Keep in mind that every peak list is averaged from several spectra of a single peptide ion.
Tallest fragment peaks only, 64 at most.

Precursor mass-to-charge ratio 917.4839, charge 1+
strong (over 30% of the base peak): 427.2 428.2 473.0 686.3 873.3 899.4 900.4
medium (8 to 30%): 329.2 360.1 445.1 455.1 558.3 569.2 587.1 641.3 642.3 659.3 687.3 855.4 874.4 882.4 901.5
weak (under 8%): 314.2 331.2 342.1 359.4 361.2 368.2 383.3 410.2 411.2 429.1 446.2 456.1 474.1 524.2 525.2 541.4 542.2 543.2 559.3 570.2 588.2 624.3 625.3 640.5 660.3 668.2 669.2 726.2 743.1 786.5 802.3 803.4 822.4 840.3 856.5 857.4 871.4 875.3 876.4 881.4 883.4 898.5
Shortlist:
* Q[-17.0265]FTINVGR | confident
Calculated monoisotopic mass: 916.4767 Da; Matched intensity: 48%; Taxon: Escherichia coli; Stretches of unproven order: Q1-F2, I4-N5, G7-R8
Peaks accounted for: 558.3 y5, 659.3 y6, 360.1 b3, 587.1 b5, 686.3 b6, 427.2 y4-H2O, 641.3 y6-H2O, 455.1 b4-H2O, 569.2 b5-H2O, 445.1 y4 or a4, 899.4 precursor-H2O, 361.2 b3 M+1, 456.1 b4-H2O M+1, 559.3 y5 M+1, 588.2 b5 M+1, 660.3 y6 M+1, 687.3 b6 M+1

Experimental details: The origin of the sample is Escherichia coli. The data were collected using CID fragmentation. Fragment tolerance: 0.5 m/z.